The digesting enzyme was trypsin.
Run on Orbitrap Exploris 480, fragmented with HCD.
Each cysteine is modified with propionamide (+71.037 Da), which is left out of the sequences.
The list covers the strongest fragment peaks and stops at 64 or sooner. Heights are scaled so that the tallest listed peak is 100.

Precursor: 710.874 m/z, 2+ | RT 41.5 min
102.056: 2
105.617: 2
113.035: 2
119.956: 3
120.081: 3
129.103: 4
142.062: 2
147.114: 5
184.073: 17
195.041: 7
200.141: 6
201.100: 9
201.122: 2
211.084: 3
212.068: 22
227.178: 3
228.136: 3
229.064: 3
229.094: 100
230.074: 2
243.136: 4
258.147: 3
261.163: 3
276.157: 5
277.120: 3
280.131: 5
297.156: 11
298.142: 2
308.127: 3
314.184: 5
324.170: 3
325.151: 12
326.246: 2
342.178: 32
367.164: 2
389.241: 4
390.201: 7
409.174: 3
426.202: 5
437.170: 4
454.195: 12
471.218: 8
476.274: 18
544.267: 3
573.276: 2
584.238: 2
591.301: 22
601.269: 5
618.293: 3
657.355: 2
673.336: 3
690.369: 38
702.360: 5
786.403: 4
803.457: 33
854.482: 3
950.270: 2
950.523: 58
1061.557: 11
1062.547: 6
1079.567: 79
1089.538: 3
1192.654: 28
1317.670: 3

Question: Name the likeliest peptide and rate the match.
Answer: NNIEFIVDSLEK
Est. probability: 99%
Lower-ranked matches: none found

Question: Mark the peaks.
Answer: immonium E at 102.056, immonium F at 120.081, y1-H2O at 129.103, y1 at 147.114, NI-CO internal at 200.141, a2 at 201.100, b2-H2O at 211.084, b2-NH3 at 212.068, NI internal at 228.136, b2 at 229.094, IE internal at 243.136, y2-H2O at 258.147, FI internal at 261.163, y2 at 276.157, EF internal at 277.120, a3 at 314.184, b3-H2O at 324.170, b3-NH3 at 325.151, b3 at 342.178, y3 at 389.241, b4-NH3 at 454.195, b4 at 471.218, y4 at 476.274, y5 at 591.301, b5-NH3 at 601.269, b5 at 618.293, y6-NH3 at 673.336, y6 at 690.369, parent-NH3 2+ at 702.360, y7 at 803.457, y8 at 950.523, y9-H2O at 1061.557, y9-NH3 at 1062.547, y9 at 1079.567, y10 at 1192.654